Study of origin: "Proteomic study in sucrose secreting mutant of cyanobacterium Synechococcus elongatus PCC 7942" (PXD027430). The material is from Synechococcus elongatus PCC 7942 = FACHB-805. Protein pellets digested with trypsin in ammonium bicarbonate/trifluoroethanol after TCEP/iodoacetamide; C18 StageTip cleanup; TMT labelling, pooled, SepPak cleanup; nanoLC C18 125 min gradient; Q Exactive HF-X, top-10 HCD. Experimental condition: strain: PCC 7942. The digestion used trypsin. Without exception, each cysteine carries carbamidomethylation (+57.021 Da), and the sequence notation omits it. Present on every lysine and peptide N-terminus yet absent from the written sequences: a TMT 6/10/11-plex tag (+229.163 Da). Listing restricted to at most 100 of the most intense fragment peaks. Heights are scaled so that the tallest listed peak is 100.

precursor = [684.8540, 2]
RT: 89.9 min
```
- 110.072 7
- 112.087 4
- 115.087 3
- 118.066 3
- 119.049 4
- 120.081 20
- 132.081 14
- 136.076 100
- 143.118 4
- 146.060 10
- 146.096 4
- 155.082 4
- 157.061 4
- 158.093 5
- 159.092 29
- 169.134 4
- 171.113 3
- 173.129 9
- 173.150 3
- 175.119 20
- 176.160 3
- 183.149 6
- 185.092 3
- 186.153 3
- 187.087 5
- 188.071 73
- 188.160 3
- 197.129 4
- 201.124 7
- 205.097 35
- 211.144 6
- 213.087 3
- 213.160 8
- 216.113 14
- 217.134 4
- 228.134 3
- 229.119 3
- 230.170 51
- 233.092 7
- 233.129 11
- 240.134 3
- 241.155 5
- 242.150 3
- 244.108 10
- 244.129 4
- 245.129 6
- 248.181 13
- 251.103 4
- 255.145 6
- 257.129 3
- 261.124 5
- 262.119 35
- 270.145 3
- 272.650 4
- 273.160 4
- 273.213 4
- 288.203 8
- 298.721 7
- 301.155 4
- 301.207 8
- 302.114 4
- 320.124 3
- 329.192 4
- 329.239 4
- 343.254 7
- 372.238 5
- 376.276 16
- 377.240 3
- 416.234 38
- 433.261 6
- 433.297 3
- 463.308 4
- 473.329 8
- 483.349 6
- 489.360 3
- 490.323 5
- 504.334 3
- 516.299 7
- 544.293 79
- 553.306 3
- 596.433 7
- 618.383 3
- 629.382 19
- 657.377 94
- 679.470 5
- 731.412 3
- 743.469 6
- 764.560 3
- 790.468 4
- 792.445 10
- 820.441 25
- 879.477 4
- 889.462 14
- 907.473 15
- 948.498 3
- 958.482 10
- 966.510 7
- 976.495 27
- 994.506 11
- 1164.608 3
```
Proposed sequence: ADQLYSSLGW
Assignment confidence: 0.99
Chemical formula: C60[13C]4H94N13[15N]O19
Monoisotopic mass: 1367.6924 Da
Intensity explained: 59%
Bonds covered: 9 of 9
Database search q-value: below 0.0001
Precursor neutral mass: 1367.693 Da
Order not fixed by the main ion series: none
Peak annotations:
136.076 imm. Y
143.118 int(LG-CO)
159.092 imm. W
171.113 int(LG)
173.129 int(SL-CO)
187.087 y1-H2O
201.124 int(SL)
205.097 y1
230.170 whole tag
233.092 int(YS-H2O)
242.150 int(QL)
244.108 y2-H2O
251.103 int(YS)
262.119 y2
273.213 a1
301.207 b1
416.234 b2
516.299 a3
544.293 b3
629.382 a4
657.377 b4
792.445 a5
820.441 b5
879.477 a6
889.462 b6-H2O
907.473 b6
966.510 a7
976.495 b7-H2O
994.506 b7
1164.608 b9